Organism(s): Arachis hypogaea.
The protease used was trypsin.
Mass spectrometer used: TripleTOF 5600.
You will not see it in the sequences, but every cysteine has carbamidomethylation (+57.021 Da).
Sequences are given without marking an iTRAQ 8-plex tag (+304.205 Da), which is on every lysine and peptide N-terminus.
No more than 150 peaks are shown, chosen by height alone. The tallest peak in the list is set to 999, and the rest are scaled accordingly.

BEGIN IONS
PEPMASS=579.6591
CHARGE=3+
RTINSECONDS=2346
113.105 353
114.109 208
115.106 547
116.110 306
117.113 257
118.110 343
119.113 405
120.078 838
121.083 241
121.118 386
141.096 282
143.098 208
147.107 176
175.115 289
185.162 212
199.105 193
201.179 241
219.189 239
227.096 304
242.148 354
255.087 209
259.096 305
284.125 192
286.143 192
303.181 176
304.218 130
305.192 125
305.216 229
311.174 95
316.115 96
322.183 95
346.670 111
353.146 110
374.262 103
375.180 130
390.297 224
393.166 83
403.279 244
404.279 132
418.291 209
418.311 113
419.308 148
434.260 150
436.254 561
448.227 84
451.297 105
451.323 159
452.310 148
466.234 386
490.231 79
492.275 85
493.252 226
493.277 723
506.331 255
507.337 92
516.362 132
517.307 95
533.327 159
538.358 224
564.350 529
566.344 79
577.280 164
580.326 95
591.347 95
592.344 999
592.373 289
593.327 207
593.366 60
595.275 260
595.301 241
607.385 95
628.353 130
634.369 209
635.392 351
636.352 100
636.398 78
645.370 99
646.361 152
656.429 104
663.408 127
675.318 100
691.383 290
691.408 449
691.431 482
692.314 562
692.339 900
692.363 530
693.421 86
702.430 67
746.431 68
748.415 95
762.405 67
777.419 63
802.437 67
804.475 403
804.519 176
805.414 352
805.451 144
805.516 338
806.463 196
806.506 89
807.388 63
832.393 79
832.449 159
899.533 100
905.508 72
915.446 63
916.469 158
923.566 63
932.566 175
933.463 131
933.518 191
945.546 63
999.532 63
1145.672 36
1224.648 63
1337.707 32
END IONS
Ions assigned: reporter ion at 113.105; reporter ion at 114.109; reporter ion at 115.106; reporter ion at 116.110; reporter ion at 117.113; reporter ion at 118.110; reporter ion at 119.113; reporter ion at 121.118; y1 at 175.115; PEG internal at 284.125; y2 at 322.183; y6^2+ at 346.670; b1 at 436.254; y4-H2O at 448.227; y4 at 466.234; b2 at 493.277; a3 at 564.350; y5-H2O at 577.280; b3 at 592.344; y5 at 595.275; y6-NH3 at 675.318; b4 at 691.408; y6 at 692.339; y7 at 805.414; y8-NH3 at 916.469; b6 at 932.566; y8 at 933.463
Proposed sequence: MGVVLQLPEGSFR
Match probability: 0.99
Modified residues: only the fixed ones; Molecular formula: C71[13C]7H129N20[15N]O21S; Calculated monoisotopic mass: 1735.9598 Da; Precursor error: -2.5 ppm; Bond coverage: 11 of 12; Source protein: Calcium-transporting ATPase (Ahy_A07g033127, A0A445C8K9); Protein positions: 565-577; Species: Arachis hypogaea